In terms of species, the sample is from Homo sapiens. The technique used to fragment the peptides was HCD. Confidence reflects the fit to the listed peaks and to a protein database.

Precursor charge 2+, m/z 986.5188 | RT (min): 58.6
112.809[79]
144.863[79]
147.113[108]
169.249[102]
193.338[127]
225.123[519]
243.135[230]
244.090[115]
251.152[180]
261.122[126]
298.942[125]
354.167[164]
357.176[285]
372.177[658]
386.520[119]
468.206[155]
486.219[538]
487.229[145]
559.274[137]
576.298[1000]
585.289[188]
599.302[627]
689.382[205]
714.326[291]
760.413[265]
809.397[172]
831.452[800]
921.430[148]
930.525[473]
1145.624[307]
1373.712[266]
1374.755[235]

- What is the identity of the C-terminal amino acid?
  Lysine, i.e. K.

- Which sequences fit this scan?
  (ac)-SLENLDLSQVAAISNDLK
P(correct): 0.99

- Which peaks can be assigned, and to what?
  y1+ at 147.113; b2-H2O+ at 225.123; b2+ at 243.135; int EN at 244.090; b3-H2O+ at 354.167; int LEN at 357.176; b3+ at 372.177; b4-H2O+ at 468.206; b4+ at 486.219; y5-NH3+ at 559.274; y5+ at 576.298; b5+ at 599.302; y6+ at 689.382; b6+ at 714.326; y7+ at 760.413; b7-H2O+ at 809.397; y8+ at 831.452; y9+ at 930.525; y11+ at 1145.624; y13+ at 1373.712

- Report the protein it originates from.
  Neurofilament light polypeptide (NEFL, P07196), residues 67 to 84.

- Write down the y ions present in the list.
  y1, y5, y6, y7, y8, y9, y11 and y13.

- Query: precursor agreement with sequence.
  The deviation from the calculated m/z of 986.5153 is +3.5 ppm.